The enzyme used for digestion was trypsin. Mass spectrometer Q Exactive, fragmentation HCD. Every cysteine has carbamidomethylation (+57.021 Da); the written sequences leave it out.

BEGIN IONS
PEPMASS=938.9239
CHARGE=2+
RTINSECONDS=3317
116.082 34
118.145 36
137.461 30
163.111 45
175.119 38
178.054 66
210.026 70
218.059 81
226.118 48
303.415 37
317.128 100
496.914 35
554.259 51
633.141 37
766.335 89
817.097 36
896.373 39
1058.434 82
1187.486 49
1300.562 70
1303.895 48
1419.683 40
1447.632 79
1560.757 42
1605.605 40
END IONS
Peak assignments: 175.12 -> y(1)+; 218.06 -> b(2)+; 317.13 -> b(3)+; 554.26 -> y(4)+; 766.34 -> y(6)+; 1058.43 -> y(8)+; 1187.49 -> y(9)+; 1300.56 -> y(10)+; 1447.63 -> y(11)+
Plausible peptides:
  GCVIFLEYEPDSYER - 0.99
Modifications: only the fixed ones
Chemical formula: C84H121N19O28S
Precursor error: -0.9 ppm
Bond coverage: 9 of 14
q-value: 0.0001